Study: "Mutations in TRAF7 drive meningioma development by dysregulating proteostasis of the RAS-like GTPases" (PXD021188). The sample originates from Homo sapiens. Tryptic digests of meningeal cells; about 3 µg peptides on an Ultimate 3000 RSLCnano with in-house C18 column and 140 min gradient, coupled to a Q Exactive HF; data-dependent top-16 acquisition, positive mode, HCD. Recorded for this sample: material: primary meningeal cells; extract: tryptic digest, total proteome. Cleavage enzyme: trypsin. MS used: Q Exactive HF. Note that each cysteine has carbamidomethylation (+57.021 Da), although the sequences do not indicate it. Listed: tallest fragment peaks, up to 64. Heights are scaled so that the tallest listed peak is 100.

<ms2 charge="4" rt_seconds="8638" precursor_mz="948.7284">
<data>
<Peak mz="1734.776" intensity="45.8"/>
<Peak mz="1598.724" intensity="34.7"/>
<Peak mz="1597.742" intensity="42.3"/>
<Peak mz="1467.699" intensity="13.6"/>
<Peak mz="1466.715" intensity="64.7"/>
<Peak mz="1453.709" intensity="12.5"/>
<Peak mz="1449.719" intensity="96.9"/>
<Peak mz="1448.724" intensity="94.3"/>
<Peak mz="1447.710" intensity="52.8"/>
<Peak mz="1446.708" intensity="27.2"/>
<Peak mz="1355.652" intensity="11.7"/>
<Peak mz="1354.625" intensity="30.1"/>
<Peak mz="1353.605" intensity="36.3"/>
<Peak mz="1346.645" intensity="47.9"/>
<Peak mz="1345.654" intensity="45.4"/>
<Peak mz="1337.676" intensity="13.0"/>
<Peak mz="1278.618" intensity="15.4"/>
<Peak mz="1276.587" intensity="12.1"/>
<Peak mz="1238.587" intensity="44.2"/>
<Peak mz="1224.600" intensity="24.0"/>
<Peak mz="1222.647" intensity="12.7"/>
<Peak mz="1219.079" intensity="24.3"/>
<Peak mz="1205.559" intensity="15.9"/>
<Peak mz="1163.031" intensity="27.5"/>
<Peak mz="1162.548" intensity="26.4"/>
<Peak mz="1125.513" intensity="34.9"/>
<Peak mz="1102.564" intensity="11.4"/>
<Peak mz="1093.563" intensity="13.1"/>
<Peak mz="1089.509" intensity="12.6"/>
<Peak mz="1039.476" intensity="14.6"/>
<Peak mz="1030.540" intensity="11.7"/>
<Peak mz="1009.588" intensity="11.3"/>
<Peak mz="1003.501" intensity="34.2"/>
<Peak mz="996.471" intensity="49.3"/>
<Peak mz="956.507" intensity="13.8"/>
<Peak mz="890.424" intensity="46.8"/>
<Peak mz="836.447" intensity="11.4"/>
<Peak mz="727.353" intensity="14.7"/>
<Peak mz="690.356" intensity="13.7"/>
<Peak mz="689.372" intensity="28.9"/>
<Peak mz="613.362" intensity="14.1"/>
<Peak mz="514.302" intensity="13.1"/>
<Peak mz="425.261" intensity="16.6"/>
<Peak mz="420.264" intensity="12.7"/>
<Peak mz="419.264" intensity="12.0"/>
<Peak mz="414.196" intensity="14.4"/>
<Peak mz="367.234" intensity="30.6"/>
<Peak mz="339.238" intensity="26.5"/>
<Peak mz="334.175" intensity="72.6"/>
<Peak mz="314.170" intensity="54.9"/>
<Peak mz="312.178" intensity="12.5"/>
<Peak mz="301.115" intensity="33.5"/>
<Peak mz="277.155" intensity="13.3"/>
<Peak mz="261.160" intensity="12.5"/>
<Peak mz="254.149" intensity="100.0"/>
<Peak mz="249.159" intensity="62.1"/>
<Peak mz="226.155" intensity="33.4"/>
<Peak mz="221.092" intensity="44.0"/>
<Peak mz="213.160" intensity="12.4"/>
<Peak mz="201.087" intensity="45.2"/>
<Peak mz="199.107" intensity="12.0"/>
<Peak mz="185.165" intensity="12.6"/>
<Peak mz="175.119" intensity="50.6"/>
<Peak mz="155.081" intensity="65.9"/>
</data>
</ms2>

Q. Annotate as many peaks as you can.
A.
y1 +R 175.119
y2 +H 312.178
y3 +L 425.261
y5 +TY 689.372
y6 +F 836.447
y7 +C 996.471
y8 +E 1125.513
y9 +I 1238.587
y10 +D 1353.605
y11 +L 1466.715
y12 +M 1597.742
y13 +H 1734.776
y16^2 +DEV 1039.476
y18^2 +FV 1162.548
y19^2 +L 1219.079
y22^2 +PGV 1345.654
b2 +YI 277.155
b6 690.356
b8 +AE 890.424
b9 +L 1003.501
b10 +V 1102.564
y11-H2O 1448.724
a2 249.159
int PG 155.081
int LV-CO 185.165
int AE 201.087
int LV 213.160
int VPG 254.149
int LF 261.160
int DQG 301.115
int IAE 314.170
int LVPG 367.234
int IDQG 414.196
int PGVLF 514.302
y11-H2O M+1 1449.719

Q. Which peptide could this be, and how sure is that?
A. YIDQGIAELVPGVLFVDEVHMLDIECFTYLHR, probability 99%

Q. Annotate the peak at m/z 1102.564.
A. m/z 1102.564 is assigned as b10, that is, the first 10 residues (YIDQGIAELV), charge 1+.

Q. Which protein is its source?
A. RuvB-like 1 (RUVBL1, Q9Y265), residues 286 to 317.